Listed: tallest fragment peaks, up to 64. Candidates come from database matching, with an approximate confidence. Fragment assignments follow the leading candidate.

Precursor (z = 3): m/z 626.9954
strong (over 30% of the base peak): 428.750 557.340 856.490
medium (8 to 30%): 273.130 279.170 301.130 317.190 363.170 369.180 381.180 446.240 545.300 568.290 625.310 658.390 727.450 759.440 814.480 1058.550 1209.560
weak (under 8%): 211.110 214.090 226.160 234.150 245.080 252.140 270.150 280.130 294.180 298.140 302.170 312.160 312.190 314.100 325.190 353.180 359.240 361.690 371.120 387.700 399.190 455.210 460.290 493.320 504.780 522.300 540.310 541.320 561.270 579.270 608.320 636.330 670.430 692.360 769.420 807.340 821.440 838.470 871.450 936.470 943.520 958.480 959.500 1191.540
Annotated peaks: y3 = 359.240, y4 = 460.290, y5 = 557.340, y5(2+) = 279.170, y6 = 670.430, y7 = 727.450, y8 = 814.480, y9 = 943.520, y10 = 1058.550, y17(2+) = 871.450, b2 = 301.130, b4 = 455.210, b5 = 568.290, b6 = 625.310, b7(2+) = 361.690, b8 = 821.440, b9 = 936.470, b12 = 1209.560, y5-17 = 540.310, b12-18 = 1191.540, a2 = 273.130, int(IPT-18) = 294.180, int(IPT) = 312.190, int(PGIG) = 325.190, int(GPVD) = 369.180
Interpretation: HYPGIGPVDESGIPTAIR, probability 0.99
Molecular formula: C84H131N23O26
Calculated mass: 1877.9636 Da
Precursor error: +0.4 ppm
Share of listed intensity explained: 41%
Backbone bonds with an ion: 14 of 17
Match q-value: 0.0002
Organism: Rattus norvegicus

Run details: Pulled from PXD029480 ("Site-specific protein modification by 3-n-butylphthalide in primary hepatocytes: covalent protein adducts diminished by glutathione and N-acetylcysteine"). The sample analysed here came from Rattus norvegicus. Enzyme used for proteolysis: trypsin. The instrument used was Q Exactive HF-X.